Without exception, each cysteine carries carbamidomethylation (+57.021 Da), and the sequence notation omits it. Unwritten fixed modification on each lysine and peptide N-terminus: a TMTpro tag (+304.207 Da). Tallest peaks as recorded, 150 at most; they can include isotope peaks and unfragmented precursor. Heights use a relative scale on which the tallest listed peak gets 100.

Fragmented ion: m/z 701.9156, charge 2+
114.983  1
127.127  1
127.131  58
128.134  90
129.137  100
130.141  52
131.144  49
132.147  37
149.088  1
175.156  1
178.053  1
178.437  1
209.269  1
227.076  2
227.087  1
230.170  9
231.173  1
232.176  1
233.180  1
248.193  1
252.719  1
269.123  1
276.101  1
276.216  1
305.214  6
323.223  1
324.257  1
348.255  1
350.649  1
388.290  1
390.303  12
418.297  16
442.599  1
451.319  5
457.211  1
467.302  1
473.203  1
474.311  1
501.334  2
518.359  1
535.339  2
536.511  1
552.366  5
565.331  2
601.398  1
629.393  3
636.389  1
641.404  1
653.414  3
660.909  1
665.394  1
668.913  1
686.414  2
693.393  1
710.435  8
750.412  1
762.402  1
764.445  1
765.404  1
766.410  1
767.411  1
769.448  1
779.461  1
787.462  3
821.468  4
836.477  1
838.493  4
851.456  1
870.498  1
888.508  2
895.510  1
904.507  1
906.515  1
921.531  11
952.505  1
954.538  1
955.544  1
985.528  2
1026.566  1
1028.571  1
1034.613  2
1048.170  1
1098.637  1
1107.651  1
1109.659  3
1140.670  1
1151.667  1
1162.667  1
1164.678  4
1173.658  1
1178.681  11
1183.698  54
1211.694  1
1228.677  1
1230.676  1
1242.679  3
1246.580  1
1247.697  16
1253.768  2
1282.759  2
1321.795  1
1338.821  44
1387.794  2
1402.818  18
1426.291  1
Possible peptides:
1. IM[+15.9949]QGTTK [confident]
PTMs: oxidation on M2
Explained intensity: 73%
Measured neutral mass: 1401.817 Da
Stretches of unproven order: none
Fragment matches:
reporter	127.13
reporter	127.13
reporter	128.13
reporter	129.14
reporter	130.14
reporter	131.14
reporter	132.15
whole tag	305.21
a1+	390.30
b1+	418.30
y1+	451.32
b2-CH4SO+	501.33
y2-NH3+	535.34
y2+	552.37
b2+	565.33
b3-CH4SO+	629.39
y3-NH3+	636.39
y3+	653.41
a3+	665.39
b4-CH4SO+	686.41
b3+	693.39
y4+	710.44
b4+	750.41
b5-CH4SO+	787.46
y5-NH3+	821.47
y5+	838.49
b5+	851.46
b6-CH4SO+	888.51
y6-CH4SO+	921.53
b6+	952.51
y6+	985.53
parent+	1402.82

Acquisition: enzyme=trypsin. The spectra were recorded on Orbitrap Exploris 480. Fragments with a clear isotope pattern were recalculated as singly charged ions.